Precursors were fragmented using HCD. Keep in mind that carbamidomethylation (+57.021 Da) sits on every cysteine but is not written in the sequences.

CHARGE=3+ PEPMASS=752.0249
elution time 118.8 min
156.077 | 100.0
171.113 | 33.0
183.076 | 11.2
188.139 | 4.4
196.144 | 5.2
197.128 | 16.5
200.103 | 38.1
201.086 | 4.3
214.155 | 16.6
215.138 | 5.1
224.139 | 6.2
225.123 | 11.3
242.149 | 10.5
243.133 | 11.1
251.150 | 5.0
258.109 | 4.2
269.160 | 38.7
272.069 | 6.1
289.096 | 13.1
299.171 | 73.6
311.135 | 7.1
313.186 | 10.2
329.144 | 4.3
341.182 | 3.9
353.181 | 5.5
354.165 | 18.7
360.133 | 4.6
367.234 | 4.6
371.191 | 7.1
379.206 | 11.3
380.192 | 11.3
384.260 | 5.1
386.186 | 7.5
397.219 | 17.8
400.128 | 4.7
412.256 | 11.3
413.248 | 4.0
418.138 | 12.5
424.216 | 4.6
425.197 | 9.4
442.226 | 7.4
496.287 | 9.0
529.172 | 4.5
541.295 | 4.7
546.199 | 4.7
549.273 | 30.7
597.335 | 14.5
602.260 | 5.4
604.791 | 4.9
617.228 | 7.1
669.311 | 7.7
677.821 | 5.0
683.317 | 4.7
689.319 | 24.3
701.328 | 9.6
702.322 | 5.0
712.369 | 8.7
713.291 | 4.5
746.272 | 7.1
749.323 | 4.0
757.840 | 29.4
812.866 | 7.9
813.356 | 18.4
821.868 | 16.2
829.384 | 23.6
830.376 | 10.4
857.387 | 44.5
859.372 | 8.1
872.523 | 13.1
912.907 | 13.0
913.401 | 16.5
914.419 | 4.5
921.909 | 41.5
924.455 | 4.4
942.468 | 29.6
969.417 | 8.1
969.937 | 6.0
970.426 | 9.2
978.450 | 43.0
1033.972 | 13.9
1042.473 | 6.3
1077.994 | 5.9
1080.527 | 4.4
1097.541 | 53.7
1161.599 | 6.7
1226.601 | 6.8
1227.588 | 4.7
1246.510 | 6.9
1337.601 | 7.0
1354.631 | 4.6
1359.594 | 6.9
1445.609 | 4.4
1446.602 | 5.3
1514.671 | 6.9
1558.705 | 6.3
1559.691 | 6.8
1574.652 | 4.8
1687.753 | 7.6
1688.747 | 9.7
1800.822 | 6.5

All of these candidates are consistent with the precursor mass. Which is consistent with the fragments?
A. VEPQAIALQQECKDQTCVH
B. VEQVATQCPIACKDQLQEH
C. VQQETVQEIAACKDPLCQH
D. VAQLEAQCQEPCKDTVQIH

D fits best. Matched b and y ions stand at 3 for A, 2 for B, 3 for C and 22 for D.

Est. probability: 0.99
Interpreted peaks: 156.077 (y1), 171.113 (b2), 183.076 (EA-H2O internal), 200.103 (AQ internal), 201.086 (EA internal), 214.155 (QL-CO internal), 215.138 (LE-CO internal), 225.123 (LE-H2O internal), 242.149 (QL internal), 243.133 (LE internal), 251.150 (y2-H2O), 258.109 (QE internal), 269.160 (y2), 289.096 (QC internal), 299.171 (b3), 311.135 (EAQ-H2O internal), 313.186 (AQL internal), 329.144 (EAQ internal), 353.181 (QLE-H2O internal), 360.133 (AQC internal), 371.191 (QLE internal), 379.206 (y3-H2O), 380.192 (y3-NH3), 384.260 (a4), 386.186 (PCK internal), 397.219 (y3), 400.128 (CQE-H2O internal), 412.256 (b4), 418.138 (CQE internal), 442.226 (AQLE internal), 496.287 (y4), 541.295 (b5), 546.199 (QCQE internal), 549.273 (y9++), 597.335 (y5), 602.260 (PCKDT internal), 604.791 (y10-H2O++), 669.311 (y11-NH3++), 677.821 (y11++), 701.328 (PCKDTV internal), 712.369 (y6), 749.323 (y12-NH3++), 757.840 (y12++), 812.866 (y13-H2O++), 813.356 (y13-NH3++), 821.868 (y13++), 857.387 (y14++), 912.907 (y15-H2O++), 913.401 (y15-NH3++), 921.909 (y15++), 969.937 (y16-NH3++), 978.450 (y16++), 1033.972 (y17-NH3++), 1042.473 (y17++), 1077.994 (y18++), 1097.541 (y9), 1354.631 (y11), 1514.671 (y12)